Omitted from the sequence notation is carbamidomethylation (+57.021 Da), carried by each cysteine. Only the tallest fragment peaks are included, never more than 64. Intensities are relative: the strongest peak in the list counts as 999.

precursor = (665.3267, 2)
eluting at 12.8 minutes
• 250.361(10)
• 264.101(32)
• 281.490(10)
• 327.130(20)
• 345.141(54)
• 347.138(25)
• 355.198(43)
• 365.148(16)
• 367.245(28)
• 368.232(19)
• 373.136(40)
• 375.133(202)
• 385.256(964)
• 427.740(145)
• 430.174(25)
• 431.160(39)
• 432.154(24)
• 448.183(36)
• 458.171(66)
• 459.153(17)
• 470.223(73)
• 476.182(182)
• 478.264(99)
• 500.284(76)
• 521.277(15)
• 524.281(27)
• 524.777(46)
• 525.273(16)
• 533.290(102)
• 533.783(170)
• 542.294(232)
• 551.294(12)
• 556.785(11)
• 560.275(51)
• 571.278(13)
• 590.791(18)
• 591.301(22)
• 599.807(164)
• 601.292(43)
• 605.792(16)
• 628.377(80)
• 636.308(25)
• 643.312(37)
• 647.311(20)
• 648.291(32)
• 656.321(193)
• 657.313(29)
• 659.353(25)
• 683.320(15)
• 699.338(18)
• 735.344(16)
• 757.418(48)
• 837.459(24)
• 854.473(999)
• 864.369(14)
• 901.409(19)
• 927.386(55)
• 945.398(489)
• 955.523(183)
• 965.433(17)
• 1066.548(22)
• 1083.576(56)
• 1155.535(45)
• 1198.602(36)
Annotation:
385.26,y3 +PLR
500.28,y4 +D
628.38,y5 +K
757.42,y6 +E
854.47,y7 +P
427.74,y7++
955.52,y8 +T
478.26,y8++
1083.58,y9 +Q
542.29,y9++
1198.60,y10 +D
599.81,y10++
375.13,b3 +MDQ
476.18,b4 +T
945.40,b8
1155.54,b10 +PL
367.25,y3-H2O
368.23,y3-NH3
1066.55,y9-NH3
533.29,y9-H2O++
533.78,y9-NH3++
458.17,b4-H2O
459.15,b4-NH3
927.39,b8-H2O
347.14,a3
448.18,a4
656.32,prec-H2O++
327.13,DQT-H2O internal
345.14,DQT internal
355.20,PEK internal
470.22,PEKD internal
Putative IDs: {"MDQTPEKDPLR": "99%"}
Chemical formula: C55H92N16O20S
Monoisotopic mass: 1328.6395 Da
Cleavages seen: 9 of 10
Protein: Propionyl-CoA carboxylase beta chain (pccB, Q1DDA0)
Observed mass: 1328.639 Da
Order not shown by the fragments: P9-L10

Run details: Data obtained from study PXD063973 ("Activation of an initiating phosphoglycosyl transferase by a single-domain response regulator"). Sample: Myxococcus xanthus DK 1622. The sample: strain: DK1622 background; material: cells. Peptides were generated by digestion with trypsin. The fragmentation method was HCD, and the measurements were made on Orbitrap Exploris 480.